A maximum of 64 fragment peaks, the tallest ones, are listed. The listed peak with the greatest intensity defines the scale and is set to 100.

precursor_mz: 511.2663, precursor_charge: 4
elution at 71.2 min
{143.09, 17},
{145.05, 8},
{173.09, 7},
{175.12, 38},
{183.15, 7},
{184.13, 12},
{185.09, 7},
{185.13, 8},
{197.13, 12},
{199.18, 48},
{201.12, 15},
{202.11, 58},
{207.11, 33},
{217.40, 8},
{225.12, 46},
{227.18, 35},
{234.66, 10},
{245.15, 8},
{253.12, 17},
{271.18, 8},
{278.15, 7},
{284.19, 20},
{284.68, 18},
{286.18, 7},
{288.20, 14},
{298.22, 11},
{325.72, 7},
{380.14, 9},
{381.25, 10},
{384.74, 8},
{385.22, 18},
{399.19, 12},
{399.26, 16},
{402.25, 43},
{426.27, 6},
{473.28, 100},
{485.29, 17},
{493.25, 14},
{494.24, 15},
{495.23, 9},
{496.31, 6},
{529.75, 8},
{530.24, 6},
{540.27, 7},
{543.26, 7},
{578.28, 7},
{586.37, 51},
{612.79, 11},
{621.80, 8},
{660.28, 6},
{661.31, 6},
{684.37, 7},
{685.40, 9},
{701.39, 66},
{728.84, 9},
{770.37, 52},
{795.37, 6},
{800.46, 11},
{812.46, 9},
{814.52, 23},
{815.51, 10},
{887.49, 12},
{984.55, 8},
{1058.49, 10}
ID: ILATPPQEDAPSVDIANIR with a sodium ion in place of a proton (+21.982 Da); the site is not settled
Chance of being right: 0.90
Protein match: Transketolase (Tkt, P40142)
Residues: 284-302
Species: Mus musculus
Neutral mass: 2041.036 Da
Ions assigned: y4 473.28; y6 701.39; y5 586.37; a2 199.18; y3 402.25; y1 175.12; b2 227.18; y3-NH3 385.22; b4 399.26; y2 288.20; internal-PSVD 399.19; y8 887.49; b3 298.22; y7 800.46; b4-H2O 381.25; y9 984.55; internal-LA 185.13; y2-NH3 271.18; internal-PS 185.09; internal-AT 173.09; y6-NH3 684.37; internal-LAT 286.18; b5 496.31

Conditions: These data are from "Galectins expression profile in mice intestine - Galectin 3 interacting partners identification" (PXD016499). This one is from Mus musculus. The protease used was trypsin. Fragmentation technique: HCD.